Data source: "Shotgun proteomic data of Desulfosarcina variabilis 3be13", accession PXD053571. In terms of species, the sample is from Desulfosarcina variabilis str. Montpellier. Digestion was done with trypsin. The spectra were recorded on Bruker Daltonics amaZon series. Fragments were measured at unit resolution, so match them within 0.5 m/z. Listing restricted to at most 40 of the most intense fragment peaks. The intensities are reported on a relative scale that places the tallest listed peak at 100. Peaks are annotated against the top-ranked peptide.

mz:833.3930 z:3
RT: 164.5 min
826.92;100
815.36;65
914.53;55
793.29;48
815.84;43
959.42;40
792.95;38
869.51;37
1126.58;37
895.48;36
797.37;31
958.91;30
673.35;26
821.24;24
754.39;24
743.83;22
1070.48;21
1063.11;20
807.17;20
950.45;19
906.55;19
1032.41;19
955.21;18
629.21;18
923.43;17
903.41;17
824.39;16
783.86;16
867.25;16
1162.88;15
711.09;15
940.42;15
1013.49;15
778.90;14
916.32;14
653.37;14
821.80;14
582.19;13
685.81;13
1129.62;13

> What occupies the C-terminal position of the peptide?
R, arginine.

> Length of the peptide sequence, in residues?
Peptide length = 22 residues.

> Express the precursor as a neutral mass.
The value is 2497.157 Da, the product of (m/z − 1.00728) and 3.

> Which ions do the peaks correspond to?
mz,ion
582.19,y4
653.37,y5
914.53,y7
1013.49,y8
815.36,y13^2
1070.48,y19^2
869.51,b9
685.81,b13^2
743.83,b14^2
793.29,b15^2
923.43,b17^2
959.42,b18^2
1032.41,b19^2
1162.88,b21^2
754.39,y6 or b8

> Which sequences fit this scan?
{"TKEPGALGDPLYQDVC[Carbamidomethyl]TAFMER": 0.99}